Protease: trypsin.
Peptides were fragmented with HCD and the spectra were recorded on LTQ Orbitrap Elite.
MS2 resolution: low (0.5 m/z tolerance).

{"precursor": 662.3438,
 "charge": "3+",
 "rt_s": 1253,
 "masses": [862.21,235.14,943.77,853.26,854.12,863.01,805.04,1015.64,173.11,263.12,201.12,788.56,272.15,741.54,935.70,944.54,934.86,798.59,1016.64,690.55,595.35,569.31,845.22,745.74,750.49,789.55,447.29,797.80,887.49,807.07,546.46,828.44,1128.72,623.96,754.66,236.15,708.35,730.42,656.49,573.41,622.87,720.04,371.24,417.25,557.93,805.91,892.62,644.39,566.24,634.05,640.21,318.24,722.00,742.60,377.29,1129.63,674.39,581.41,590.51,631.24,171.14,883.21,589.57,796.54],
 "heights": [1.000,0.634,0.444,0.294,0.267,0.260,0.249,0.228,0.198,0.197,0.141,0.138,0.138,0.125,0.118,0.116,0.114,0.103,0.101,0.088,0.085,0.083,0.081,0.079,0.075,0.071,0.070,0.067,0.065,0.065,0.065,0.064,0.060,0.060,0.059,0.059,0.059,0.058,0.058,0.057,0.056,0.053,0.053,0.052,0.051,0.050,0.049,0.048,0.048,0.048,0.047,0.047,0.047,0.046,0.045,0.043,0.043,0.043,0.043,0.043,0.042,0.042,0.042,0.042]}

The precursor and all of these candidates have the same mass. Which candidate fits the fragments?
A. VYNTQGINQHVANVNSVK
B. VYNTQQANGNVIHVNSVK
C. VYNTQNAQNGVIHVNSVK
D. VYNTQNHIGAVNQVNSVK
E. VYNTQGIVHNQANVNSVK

The answer is D.

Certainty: 99%
Peak identities: {"862.21": "y16++", "235.14": "a2", "943.77": "y17++", "853.26": "y16-H2O++", "805.04": "y15++", "1015.64": "y10", "263.12": "b2", "788.56": "y7", "1016.64": "y10 isotope", "690.55": "y13++", "789.55": "y7 isotope", "447.29": "y4", "887.49": "y8", "546.46": "y5", "1128.72": "y11", "754.66": "y14++", "377.29": "b3", "1129.63": "y11 isotope", "674.39": "y6"}